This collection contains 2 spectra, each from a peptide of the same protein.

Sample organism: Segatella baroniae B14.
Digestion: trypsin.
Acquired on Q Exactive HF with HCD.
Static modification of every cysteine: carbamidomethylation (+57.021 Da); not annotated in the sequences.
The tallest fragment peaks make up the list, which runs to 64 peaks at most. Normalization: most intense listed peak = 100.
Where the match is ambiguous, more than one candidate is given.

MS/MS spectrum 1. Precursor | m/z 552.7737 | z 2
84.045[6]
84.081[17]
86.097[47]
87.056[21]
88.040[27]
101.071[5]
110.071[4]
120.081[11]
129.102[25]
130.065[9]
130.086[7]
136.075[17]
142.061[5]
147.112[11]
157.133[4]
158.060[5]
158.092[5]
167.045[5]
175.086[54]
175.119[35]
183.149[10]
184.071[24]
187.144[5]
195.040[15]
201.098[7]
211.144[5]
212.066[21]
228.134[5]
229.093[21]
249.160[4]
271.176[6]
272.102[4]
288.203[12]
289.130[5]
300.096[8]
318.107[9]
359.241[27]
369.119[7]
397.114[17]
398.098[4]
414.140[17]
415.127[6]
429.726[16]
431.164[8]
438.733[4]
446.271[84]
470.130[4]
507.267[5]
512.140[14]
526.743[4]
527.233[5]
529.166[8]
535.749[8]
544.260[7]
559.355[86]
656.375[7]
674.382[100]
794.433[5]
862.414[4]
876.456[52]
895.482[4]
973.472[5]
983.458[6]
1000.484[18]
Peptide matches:
1. NNW(+15.99)DLSALR [0.90]
Peak identities:
- Imm-L/I, 86.10
- a1, 87.06
- Imm-D, 88.04
- y1-NH3, 158.09
- y1, 175.12
- a2, 201.10
- b2-NH3, 212.07
- b2, 229.09
- y2-NH3, 271.18
- y2, 288.20
- internal W(+15.99)D, 318.11
- y3, 359.24
- b3-NH3, 414.14
- y7-H2O^2, 429.73
- b3, 431.16
- y7^2, 438.73
- y4, 446.27
- b4-NH3, 529.17
- precursor-NH3^2, 544.26
- y5, 559.36
- y6-H2O, 656.38
- y6, 674.38
- y7, 876.46
- y8-NH3, 973.47

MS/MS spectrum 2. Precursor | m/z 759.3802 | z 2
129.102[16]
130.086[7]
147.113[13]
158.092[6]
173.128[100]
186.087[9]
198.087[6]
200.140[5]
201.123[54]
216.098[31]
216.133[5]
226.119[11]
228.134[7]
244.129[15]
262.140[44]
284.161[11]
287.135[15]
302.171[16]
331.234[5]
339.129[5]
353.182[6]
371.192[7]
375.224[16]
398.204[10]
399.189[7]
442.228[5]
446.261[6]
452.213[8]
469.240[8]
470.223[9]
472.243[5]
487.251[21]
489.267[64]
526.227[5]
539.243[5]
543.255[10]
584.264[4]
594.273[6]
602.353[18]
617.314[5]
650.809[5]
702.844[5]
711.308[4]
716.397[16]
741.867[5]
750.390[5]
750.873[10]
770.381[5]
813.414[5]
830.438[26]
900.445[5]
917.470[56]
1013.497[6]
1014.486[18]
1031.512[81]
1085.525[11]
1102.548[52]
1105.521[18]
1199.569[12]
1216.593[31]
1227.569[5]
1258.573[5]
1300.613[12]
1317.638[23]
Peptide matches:
1. SLTNANSNNINIS(+27.99)K [0.90]
Peak identities:
- y1-H2O, 129.10
- y1-NH3, 130.09
- y1, 147.11
- internal NA-CO, 158.09
- a2, 173.13
- internal NA, 186.09
- internal TN-H2O, 198.09
- internal NI-CO, 200.14
- b2, 201.12
- internal TN, 216.10
- internal NI, 228.13
- y2-H2O, 244.13
- y2, 262.14
- b3-H2O, 284.16
- internal TNA, 287.14
- b3, 302.17
- y3, 375.22
- b4-H2O, 398.20
- b4-NH3, 399.19
- b5-H2O, 469.24
- b5-NH3, 470.22
- y4-NH3, 472.24
- b5, 487.25
- y4, 489.27
- b6-NH3, 584.26
- y5, 602.35
- y12-NH3^2, 650.81
- y6, 716.40
- precursor-NH3^2, 750.87
- y7-NH3, 813.41
- y7, 830.44
- y8-NH3, 900.45
- y8, 917.47
- y9-H2O, 1013.50
- y9-NH3, 1014.49
- y9, 1031.51
- y10-NH3, 1085.53
- y10, 1102.55
- y11-NH3, 1199.57
- y11, 1216.59
- y12-NH3, 1300.61
- y12, 1317.64

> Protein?
OmpA family protein (PBR_0350, D8DY01).

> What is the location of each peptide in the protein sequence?
SLTNANSNNINISK (79-92), NNWDLSALR (209-217).

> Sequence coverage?
8% of the protein: 23 of 286 residues.